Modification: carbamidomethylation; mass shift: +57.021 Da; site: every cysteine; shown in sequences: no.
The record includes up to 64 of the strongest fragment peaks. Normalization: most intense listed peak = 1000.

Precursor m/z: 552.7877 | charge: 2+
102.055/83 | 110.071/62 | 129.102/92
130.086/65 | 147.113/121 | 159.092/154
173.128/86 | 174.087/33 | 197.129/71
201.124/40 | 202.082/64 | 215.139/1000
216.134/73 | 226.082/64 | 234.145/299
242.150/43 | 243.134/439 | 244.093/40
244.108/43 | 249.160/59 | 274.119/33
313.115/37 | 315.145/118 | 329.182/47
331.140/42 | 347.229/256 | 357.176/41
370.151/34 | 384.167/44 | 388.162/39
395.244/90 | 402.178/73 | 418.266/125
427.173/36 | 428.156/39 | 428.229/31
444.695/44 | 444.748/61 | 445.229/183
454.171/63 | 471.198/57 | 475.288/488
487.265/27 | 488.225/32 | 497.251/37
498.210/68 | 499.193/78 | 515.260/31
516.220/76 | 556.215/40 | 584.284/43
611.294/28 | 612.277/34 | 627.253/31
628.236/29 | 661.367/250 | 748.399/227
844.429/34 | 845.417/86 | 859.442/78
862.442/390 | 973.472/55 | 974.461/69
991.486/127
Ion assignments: 147.113 y1 | 234.145 y2 | 347.229 y3 | 418.266 y4 | 475.288 y5 | 661.367 y6 | 748.399 y7 | 862.442 y8 | 991.486 y9 | 243.134 b2 | 357.176 b3 | 129.102 y1-H2O | 130.086 y1-NH3 | 216.134 y2-H2O | 844.429 y8-H2O | 845.417 y8-NH3 | 973.472 y9-H2O | 974.461 y9-NH3 | 612.277 b5-H2O | 215.139 a2 | 329.182 a3 | 173.128 internal-LS-CO | 174.087 internal-NS-CO | 201.124 internal-LS | 202.082 internal-NS | 226.082 internal-EN-H2O | 242.150 internal-GAL | 244.093 internal-EN | 244.108 internal-WG | 274.119 internal-SW | 315.145 internal-WGA | 331.140 internal-SWG | 370.151 internal-NSW-H2O | 388.162 internal-NSW | 402.178 internal-SWGA | 428.229 internal-WGAL | 102.055 E immonium | 159.092 W immonium
Matches:
- LENSWGALSK - secure
Elemental formula: C49H77N13O16 | Theoretical neutral mass: 1103.5611 Da | Precursor error: -0.2 ppm | Protein match: rRNA N-glycosylase (LOC111023554, A0A6J1DUC7) | Protein positions: 210-219 | Observed mass: 1103.561 Da | Cleavage: one end was not made by the enzyme

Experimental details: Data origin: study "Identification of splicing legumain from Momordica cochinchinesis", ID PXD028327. This sample is of Momordica cochinchinensis origin. Experimental condition: material: seed; extract: purified legumain fraction, SDS-PAGE gel band. The proteins underwent trypsin digestion. Fragment spectra were generated by HCD and measured on LTQ Orbitrap Elite.